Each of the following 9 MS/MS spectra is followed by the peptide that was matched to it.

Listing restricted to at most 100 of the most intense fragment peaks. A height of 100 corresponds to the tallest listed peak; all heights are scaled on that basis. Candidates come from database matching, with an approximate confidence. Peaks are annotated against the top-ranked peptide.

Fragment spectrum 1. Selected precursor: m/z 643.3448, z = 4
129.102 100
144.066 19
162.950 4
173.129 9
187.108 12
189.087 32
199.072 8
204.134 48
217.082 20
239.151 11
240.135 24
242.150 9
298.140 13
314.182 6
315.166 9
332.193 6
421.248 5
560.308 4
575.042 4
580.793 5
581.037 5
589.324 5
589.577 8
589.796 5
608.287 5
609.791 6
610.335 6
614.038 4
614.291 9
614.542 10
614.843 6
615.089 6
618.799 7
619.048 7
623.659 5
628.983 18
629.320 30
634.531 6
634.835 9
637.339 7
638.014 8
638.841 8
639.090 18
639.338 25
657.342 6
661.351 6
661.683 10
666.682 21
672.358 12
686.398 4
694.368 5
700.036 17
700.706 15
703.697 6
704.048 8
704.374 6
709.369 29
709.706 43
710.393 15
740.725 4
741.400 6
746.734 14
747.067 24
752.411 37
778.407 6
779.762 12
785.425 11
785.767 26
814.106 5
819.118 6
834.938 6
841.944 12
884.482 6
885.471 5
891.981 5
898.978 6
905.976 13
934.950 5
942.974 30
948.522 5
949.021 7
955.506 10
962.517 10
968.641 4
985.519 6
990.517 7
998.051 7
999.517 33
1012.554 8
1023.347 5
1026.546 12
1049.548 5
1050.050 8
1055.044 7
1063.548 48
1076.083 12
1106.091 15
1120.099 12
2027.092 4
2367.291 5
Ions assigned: 204.134 = y(2), 332.193 = y(3), 752.411 = y(19)^3, 785.425 = y(20)^3, 589.324 = y(20)^4, 819.118 = y(21)^3, 217.082 = b(2), 421.248 = b(7)^2, 834.938 = b(14)^2, 942.974 = b(16)^2, 628.983 = b(16)^3, 999.517 = b(17)^2, 666.682 = b(17)^3, 1063.548 = b(18)^2, 709.369 = b(18)^3, 1120.099 = b(19)^2, 747.067 = b(19)^3, 187.108 = y(2)-NH3, 314.182 = y(3)-H2O, 315.166 = y(3)-NH3, 884.482 = y(8)-H2O, 885.471 = y(8)-NH3, 199.072 = b(2)-H2O, 298.140 = b(3)-H2O, 990.517 = b(17)-H2O^2, 1055.044 = b(18)-NH3^2, 189.087 = a(2), 638.841 = p-H2O^4, 639.090 = p-NH3^4, 242.150 = int IQ, 589.577 = y(20)^4+i, 629.320 = b(16)^3+i, 639.338 = p-NH3^4+i, 709.706 = b(18)^3+i
Top candidate: DTVQKLRDENAERLSEIQLQKG [confident, 99%]
Modifications: none
Backbone bonds with an ion: 10 of 21
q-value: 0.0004

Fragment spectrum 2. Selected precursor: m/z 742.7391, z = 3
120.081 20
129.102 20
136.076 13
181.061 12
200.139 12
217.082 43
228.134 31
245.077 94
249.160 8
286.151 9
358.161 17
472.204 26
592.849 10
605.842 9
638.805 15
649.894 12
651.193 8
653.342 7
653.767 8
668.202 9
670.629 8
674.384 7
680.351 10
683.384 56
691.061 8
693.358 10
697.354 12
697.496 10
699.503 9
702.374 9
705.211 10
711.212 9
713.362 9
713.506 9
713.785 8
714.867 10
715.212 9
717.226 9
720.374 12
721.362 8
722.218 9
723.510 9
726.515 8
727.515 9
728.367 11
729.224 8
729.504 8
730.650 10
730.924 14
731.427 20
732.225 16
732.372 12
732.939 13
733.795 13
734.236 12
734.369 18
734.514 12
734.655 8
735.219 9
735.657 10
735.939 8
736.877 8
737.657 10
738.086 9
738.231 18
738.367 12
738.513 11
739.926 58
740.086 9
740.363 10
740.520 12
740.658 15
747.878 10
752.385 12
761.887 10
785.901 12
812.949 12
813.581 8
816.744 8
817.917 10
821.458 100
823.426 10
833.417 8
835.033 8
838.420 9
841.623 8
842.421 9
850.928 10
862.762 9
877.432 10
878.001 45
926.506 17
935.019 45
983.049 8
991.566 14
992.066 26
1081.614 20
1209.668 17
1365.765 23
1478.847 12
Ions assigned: 1081.614 = y(9), 1209.668 = y(10), 1365.765 = y(12), 683.384 = y(12)^2, 1478.847 = y(13), 739.926 = y(13)^2, 821.458 = y(14)^2, 878.001 = y(15)^2, 935.019 = y(16)^2, 991.566 = y(17)^2, 245.077 = b(2), 358.161 = b(3), 472.204 = b(4), 674.384 = y(12)-H2O^2, 730.924 = y(13)-H2O^2, 812.949 = y(14)-NH3^2, 926.506 = y(16)-NH3^2, 983.049 = y(17)-NH3^2, 217.082 = a(2), 200.139 = int AK, 228.134 = int LN, 136.076 = immonium Y, 731.427 = y(13)-H2O^2+i, 992.066 = y(17)^2+i
Top candidate: DELNIYLGVQSSNAKRKKY [probable, 90%]
Modifications: none
Backbone bonds with an ion: 8 of 18
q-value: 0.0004

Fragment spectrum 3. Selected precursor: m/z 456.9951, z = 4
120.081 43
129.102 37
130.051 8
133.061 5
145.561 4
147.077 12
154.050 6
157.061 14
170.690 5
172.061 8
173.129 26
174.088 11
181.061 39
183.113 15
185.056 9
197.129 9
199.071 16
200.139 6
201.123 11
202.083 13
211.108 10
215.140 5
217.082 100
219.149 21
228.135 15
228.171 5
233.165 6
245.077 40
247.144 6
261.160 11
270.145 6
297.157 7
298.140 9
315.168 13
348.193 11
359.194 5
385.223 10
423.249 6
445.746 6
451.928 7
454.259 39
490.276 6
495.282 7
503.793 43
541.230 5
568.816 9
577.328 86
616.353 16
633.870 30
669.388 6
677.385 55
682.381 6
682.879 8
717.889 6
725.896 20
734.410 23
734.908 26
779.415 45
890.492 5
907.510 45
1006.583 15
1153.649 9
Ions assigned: 147.077 = y(1), 616.353 = y(5), 779.415 = y(6), 907.510 = y(7), 454.259 = y(7)^2, 1006.583 = y(8), 503.793 = y(8)^2, 1153.649 = y(9), 577.328 = y(9)^2, 385.223 = y(9)^3, 633.870 = y(10)^2, 677.385 = y(11)^2, 451.928 = y(11)^3, 734.410 = y(12)^2, 245.077 = b(2), 130.051 = y(1)-NH3, 890.492 = y(7)-NH3, 445.746 = y(7)-NH3^2, 495.282 = y(8)-NH3^2, 568.816 = y(9)-NH3^2, 725.896 = y(12)-NH3^2, 541.230 = b(5)-H2O, 217.082 = a(2), 173.129 = int SL-CO, 174.088 = int NS-CO, 183.113 = int SL-H2O, 200.139 = int KA, 201.123 = int SL, 202.083 = int NS, 219.149 = int FV-CO, 228.135 = int LN, 228.171 = int VK, 233.165 = int LF-CO, 247.144 = int FV, 261.160 = int LF, 297.157 = int LNS-H2O, 315.168 = int LNS, 348.193 = int SLF, 120.081 = immonium F, 734.908 = y(12)^2+i
Top candidate: DELNSLFVKYNRKAQ [confident, 99%]
Modifications: none
Backbone bonds with an ion: 10 of 14
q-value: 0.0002

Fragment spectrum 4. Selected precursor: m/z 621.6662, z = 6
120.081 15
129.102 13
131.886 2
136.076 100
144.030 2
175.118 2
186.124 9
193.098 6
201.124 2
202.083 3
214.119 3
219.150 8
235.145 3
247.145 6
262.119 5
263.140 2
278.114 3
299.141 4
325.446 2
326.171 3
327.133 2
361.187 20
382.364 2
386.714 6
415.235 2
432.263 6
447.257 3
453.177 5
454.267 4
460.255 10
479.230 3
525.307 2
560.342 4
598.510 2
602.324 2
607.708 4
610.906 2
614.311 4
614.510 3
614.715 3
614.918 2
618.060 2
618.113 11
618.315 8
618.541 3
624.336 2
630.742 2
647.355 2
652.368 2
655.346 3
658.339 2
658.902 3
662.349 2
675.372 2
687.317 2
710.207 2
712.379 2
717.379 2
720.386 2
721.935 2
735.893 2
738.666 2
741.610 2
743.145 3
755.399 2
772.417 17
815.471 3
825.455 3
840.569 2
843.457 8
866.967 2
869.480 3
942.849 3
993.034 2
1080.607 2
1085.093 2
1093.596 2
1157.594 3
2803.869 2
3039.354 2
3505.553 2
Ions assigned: 447.257 = y(4), 560.342 = y(5), 675.372 = y(6), 772.417 = y(7), 386.714 = y(7)^2, 843.457 = y(8), 1093.596 = y(10), 247.145 = b(2), 361.187 = b(3), 460.255 = b(4), 658.339 = y(6)-NH3, 755.399 = y(7)-NH3, 219.150 = a(2), 432.263 = a(4), 186.124 = int NV-CO, 202.083 = int NS, 214.119 = int NV, 235.145 = int VY-CO, 262.119 = int FN, 263.140 = int VY, 278.114 = int YN, 299.141 = int YY-CO, 326.171 = int PDL, 327.133 = int YY, 454.267 = int PDLK, 655.346 = int PDLKNS, 120.081 = immonium F, 136.076 = immonium Y
Top candidate: VFNVYYNGYYVEKKFSKEFLIHIAPDLKNSV [probable, 90%]
Modifications: none
Backbone bonds with an ion: 9 of 30
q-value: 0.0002

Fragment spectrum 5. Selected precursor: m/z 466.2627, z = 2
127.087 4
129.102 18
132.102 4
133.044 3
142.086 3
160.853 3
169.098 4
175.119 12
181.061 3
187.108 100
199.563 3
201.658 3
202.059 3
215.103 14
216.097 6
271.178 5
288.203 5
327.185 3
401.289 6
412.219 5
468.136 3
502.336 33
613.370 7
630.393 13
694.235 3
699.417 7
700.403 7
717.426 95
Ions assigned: 175.119 = y(1), 288.203 = y(2), 401.289 = y(3), 502.336 = y(4), 630.393 = y(5), 717.426 = y(6), 215.103 = b(2), 271.178 = y(2)-NH3, 613.370 = y(5)-NH3, 699.417 = y(6)-H2O, 700.403 = y(6)-NH3, 187.108 = a(2), 216.097 = int SQ
Top candidate: DVSQTIIR [confident, 99%]
Modifications: none
Backbone bonds with an ion: 6 of 7
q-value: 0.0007

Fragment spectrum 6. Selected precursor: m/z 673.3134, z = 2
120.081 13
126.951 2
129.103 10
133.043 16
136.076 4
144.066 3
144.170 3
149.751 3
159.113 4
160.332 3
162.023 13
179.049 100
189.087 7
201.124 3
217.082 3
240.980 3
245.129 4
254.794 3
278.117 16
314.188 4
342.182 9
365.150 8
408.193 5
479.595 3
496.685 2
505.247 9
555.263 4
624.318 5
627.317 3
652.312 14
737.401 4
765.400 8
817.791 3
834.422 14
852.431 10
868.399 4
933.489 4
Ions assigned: 179.049 = y(1), 278.117 = y(2), 365.150 = y(3), 217.082 = b(2), 868.399 = b(7), 189.087 = a(2), 201.124 = int IS, 245.129 = int PF, 342.182 = int PPF, 408.193 = int PFY, 505.247 = int PPFY, 555.263 = int PFYF, 652.312 = int PPFYF, 765.400 = int PPFYFI, 120.081 = immonium F, 133.043 = immonium C(cam), 136.076 = immonium Y
Top candidate: DTPPFYFISVC[Carbamidomethyl] [confident, 99%]
Modifications: carbamidomethylation on C11
Backbone bonds with an ion: 5 of 10
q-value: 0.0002

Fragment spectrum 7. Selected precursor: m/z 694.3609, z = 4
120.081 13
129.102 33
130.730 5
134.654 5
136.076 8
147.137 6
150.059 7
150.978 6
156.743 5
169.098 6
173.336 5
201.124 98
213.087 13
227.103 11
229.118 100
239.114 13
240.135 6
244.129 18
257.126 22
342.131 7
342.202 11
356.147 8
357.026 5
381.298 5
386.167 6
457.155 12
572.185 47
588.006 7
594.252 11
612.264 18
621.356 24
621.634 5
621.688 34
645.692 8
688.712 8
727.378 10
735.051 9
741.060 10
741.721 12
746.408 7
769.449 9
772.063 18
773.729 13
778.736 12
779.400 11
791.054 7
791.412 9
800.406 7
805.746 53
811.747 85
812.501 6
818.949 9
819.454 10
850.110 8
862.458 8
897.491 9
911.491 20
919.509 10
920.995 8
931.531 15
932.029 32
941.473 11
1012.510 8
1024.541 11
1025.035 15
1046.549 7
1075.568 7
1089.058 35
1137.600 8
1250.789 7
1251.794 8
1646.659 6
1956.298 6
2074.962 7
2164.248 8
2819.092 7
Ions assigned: 257.126 = y(2), 386.167 = y(3), 612.264 = y(5), 818.949 = y(14)^2, 931.531 = y(16)^2, 621.356 = y(16)^3, 1046.549 = y(18)^2, 741.060 = y(19)^3, 779.400 = y(20)^3, 811.747 = y(21)^3, 229.118 = b(2), 342.202 = b(3), 932.029 = b(16)^2, 621.688 = b(16)^3, 688.712 = b(18)^3, 239.114 = y(2)-H2O, 594.252 = y(5)-H2O, 746.408 = y(13)-NH3^2, 201.124 = a(2), 213.087 = int PD, 227.103 = int PE, 342.131 = int PDE, 356.147 = int PEE, 457.155 = int PDED, 572.185 = int PDEDD, 819.454 = y(14)^2+i
Top candidate: DLIPDEDDPKKITLRLNSVPEEHT [confident, 99%]
Modifications: none
Backbone bonds with an ion: 12 of 23
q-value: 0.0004

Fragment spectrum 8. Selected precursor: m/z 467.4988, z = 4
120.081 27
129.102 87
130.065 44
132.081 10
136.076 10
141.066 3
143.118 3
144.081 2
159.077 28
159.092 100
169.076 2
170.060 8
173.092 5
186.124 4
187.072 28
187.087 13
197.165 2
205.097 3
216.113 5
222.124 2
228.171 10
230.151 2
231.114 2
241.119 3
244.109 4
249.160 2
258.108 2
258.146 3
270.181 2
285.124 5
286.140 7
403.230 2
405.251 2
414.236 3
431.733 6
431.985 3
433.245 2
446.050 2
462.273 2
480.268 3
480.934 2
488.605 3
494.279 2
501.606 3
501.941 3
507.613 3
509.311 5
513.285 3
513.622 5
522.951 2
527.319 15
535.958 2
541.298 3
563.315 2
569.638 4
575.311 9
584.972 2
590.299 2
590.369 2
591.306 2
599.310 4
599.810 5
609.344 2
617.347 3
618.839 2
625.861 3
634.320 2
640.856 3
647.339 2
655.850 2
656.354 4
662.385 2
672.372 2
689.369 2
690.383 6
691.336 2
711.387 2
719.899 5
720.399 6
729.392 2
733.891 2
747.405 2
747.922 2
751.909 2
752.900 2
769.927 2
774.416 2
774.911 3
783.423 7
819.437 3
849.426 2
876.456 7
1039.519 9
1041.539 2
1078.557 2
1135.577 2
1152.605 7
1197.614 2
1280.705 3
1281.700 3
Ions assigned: 187.072 = b(2), 286.140 = b(3), 414.236 = b(4), 527.319 = b(5), 690.383 = b(6), 747.405 = b(7), 617.347 = b(11)^2, 783.423 = b(14)^2, 876.456 = b(15)^2, 509.311 = b(5)-H2O, 672.372 = b(6)-H2O, 729.392 = b(7)-H2O, 480.268 = b(9)-NH3^2, 774.416 = b(14)-H2O^2, 774.911 = b(14)-NH3^2, 159.077 = a(2), 258.146 = a(3), 662.385 = a(6), 186.124 = int GK, 205.097 = int FG, 216.113 = int GW-CO, 228.171 = int VK, 230.151 = int KT, 244.109 = int GW, 258.108 = int EQ, 405.251 = int KIY, 462.273 = int KIYG, 120.081 = immonium F, 136.076 = immonium Y, 159.092 = immonium W
Top candidate: DAVKIYGKTKEQFGWP [confident, 99%]
Modifications: none
Backbone bonds with an ion: 9 of 15
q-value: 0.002

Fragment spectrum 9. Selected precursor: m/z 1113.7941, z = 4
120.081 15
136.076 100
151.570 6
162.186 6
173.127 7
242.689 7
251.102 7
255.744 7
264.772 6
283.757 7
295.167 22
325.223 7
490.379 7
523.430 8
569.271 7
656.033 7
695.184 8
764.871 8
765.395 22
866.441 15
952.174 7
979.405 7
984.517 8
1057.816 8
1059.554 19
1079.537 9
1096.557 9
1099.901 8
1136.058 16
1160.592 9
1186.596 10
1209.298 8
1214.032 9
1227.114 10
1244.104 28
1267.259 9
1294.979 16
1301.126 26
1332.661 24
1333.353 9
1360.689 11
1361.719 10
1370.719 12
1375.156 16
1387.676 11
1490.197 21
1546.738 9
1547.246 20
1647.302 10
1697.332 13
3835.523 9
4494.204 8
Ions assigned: 295.167 = y(2), 1059.554 = y(8), 1160.592 = y(9), 1360.689 = y(11), 1079.537 = b(18)^2, 1136.058 = b(19)^2, 1186.596 = b(20)^2, 1244.104 = b(21)^2, 1301.126 = b(23)^2, 1490.197 = b(27)^2, 1546.738 = b(28)^2, 1697.332 = b(31)^2, 251.102 = a(2), 325.223 = int PVK, 569.271 = int KYNY, 765.395 = int PVKYNY, 120.081 = immonium F, 136.076 = immonium Y, 1547.246 = b(28)^2+i
Top candidate: DYSDYANRTNINFVTQRVLTDGGFSSGITVTPVKYNYYL [probable, 90%]
Modifications: none
Backbone bonds with an ion: 10 of 38
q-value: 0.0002

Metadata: The digestion used Asp-N. Recorded with HCD fragmentation (instrument: Orbitrap Exploris 480).